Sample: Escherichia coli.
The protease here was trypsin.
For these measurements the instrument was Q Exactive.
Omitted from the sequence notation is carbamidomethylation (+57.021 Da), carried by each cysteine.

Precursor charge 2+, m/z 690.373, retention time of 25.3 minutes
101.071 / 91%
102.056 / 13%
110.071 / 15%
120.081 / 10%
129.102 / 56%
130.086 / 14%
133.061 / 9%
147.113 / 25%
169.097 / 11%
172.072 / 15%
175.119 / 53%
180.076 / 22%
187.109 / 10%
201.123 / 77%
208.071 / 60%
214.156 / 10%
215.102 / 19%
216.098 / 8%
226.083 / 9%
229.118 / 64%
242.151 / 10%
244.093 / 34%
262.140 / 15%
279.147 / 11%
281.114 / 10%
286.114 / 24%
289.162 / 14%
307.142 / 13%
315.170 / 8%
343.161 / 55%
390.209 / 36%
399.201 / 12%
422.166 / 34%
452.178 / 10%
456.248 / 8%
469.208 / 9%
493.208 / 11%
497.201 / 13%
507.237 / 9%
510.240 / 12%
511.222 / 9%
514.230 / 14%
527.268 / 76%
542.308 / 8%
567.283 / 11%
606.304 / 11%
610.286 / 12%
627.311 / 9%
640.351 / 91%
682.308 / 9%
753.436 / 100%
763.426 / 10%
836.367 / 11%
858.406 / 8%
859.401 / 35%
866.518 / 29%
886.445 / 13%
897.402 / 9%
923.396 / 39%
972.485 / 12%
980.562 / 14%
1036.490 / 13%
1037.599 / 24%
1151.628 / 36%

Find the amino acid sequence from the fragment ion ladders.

Since the precursor at m/z 690.373 has charge 2+, its neutral mass is 1378.731 Da.

Beginning at water plus a proton (19.018), read the y ions from the C-terminus:
y1 175.119: +156.101 = R
y2 289.162: +114.043 = N
y3 390.209: +101.047 = T
y4 527.268: +137.059 = H
y5 640.351: +113.083 = L/I
y6 753.436: +113.085 = L/I
y7 866.518: +113.082 = L/I
y8 980.562: +114.044 = N
y10 1151.628: +171.066 = a gap, perhaps G + N
Subtract the last y ion from the whole peptide (MH+): 228.11 = a gap, perhaps D + L/I, or E + V, or M + P

From a start of one proton (1.007), the b ions read from the N-terminal end:
b2 229.118: +228.111 = a gap, perhaps D + L/I, or E + V, or M + P
b3 343.161: +114.043 = N
b5 514.230: +171.069 = a gap, perhaps G + N
b6 627.311: +113.081 = L/I

b 343.161 plus y 980.562 differs from the neutral mass plus two protons by 57.02 = G

Putting the steps together: [228.111 Da]NGNLLLHTNR. This is not a full sequence. Mass does not tell L from I, so L stands for either.

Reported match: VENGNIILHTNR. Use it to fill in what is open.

VE accounts for the 228.111 gap (calc. 228.111).
The whole peptide comes to 1378.732 Da, against 1378.731 measured.

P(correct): 0.99
Matched peaks: 175.119 -> y1, 289.162 -> y2, 390.209 -> y3, 527.268 -> y4, 640.351 -> y5, 753.436 -> y6, 866.518 -> y7, 980.562 -> y8, 1151.628 -> y10, 229.118 -> b2, 343.161 -> b3, 514.230 -> b5, 627.311 -> b6, 510.240 -> y4-NH3, 497.201 -> b5-NH3, 610.286 -> b6-NH3, 201.123 -> a2, 315.170 -> a3, 172.072 -> int(NG), 216.098 -> int(TN), 226.083 -> int(EN-H2O), 244.093 -> int(EN), 286.114 -> int(NGN), 399.201 -> int(NGNI), 102.056 -> Imm-E, 110.071 -> Imm-H